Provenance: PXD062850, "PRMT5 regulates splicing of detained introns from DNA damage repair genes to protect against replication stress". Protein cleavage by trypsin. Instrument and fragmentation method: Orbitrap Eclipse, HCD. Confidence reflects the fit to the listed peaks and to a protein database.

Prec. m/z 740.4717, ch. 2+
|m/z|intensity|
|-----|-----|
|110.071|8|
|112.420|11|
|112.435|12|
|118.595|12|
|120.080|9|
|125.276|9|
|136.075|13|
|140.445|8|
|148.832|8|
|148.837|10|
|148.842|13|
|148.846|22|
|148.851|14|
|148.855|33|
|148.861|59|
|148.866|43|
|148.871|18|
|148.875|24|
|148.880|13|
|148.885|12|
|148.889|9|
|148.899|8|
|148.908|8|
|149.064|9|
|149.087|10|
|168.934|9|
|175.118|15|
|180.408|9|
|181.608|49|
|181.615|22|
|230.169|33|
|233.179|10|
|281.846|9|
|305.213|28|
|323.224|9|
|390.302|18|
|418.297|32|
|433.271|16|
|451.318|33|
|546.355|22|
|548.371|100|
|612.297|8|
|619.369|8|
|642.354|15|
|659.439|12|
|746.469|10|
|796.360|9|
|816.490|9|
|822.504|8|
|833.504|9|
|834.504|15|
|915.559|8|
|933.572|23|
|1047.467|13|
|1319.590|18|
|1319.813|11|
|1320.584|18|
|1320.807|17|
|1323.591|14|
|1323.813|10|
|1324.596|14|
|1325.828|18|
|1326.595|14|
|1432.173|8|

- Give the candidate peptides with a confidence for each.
  [TMTpro]-IQLSSVPK[TMTpro]
Probability: 0.99

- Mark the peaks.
  - 305.213: tag ion
- 390.302: a1
- 418.297: b1
- 451.318: y1
- 546.355: b2
- 548.371: y2
- 659.439: b3
- 746.469: b4
- 833.504: b5

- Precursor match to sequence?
  The computed m/z is 740.4732; the error is therefore -2.0 ppm.

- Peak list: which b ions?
  b1, b2, b3, b4 and b5.